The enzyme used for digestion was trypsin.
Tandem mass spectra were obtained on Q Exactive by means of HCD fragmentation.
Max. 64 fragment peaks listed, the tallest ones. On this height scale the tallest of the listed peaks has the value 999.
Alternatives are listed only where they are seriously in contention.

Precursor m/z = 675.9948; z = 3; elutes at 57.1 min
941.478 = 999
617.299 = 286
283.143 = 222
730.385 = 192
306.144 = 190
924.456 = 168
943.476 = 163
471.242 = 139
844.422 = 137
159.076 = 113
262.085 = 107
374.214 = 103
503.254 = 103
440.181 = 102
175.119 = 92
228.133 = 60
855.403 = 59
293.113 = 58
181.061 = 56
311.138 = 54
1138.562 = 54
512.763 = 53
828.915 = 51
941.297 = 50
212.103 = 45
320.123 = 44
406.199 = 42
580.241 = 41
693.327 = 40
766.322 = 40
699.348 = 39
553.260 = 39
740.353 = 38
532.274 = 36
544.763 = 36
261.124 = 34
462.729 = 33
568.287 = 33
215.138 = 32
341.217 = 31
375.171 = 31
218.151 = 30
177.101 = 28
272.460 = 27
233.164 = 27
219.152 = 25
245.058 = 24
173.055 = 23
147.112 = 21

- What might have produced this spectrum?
  SAFYEILNM[+15.9949]PNLNEAQR 99%

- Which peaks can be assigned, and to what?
  175.12 = y1+ +R; 374.21 = y3+ +AQ; 503.25 = y4+ +E; 617.30 = y5+ +N; 730.39 = y6+ +L; 844.42 = y7+ +N; 941.48 = y8+ +P; 471.24 = y8++; 544.76 = y9++ +M[+15.9949]; 159.08 = b2+ +SA; 306.14 = b3+ +F; 924.46 = y8-NH3+; 462.73 = y8-NH3++; 512.76 = y9-CH4SO++; 1138.56 = y10-CH4SO+; 580.24 = b5-H2O+; 693.33 = b6-H2O+; 212.10 = PN internal; 228.13 = LN internal; 262.09 = NM[+15.9949] internal; 283.14 = FY-CO internal; 293.11 = YE internal; 311.14 = FY internal; 341.22 = ILN internal; 375.17 = LNM[+15.9949] internal; 406.20 = YEI internal; 440.18 = FYE internal

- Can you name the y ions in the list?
  y1, y3, y4, y5, y6, y7, y8 and y9.